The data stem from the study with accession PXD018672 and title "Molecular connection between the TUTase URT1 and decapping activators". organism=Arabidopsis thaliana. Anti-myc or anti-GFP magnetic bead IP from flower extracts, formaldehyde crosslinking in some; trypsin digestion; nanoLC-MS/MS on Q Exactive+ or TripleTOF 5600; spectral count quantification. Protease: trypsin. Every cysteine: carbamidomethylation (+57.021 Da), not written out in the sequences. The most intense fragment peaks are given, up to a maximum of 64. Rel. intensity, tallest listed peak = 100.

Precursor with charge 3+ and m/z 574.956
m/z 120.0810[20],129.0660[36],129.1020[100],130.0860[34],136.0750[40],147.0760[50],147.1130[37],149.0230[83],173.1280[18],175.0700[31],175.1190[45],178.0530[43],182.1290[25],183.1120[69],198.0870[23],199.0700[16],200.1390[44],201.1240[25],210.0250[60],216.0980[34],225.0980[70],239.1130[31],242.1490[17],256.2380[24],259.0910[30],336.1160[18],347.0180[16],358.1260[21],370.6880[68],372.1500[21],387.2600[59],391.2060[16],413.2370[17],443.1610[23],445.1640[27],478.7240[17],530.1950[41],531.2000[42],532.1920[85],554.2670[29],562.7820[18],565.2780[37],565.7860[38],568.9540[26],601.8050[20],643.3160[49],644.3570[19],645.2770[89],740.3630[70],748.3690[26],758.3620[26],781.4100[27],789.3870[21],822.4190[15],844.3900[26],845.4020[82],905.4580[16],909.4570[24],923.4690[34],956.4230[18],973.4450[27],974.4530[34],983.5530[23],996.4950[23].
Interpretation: QVEELQSQHNQNLR (0.90)
Modified residues: none
Measured neutral mass: 1721.846 Da
Residues the ladder does not order: Q1-V2, E3-L5, N10-L13
Matched peaks:
175.1190  y1
644.3570  y5
781.4100  y6
391.2060  y6^2
909.4570  y7
996.4950  y8
562.7820  y9^2
748.3690  y12^2
554.2670  y9-17^2
789.3870  y13-17^2
200.1390  a2
568.9540  parent-18^3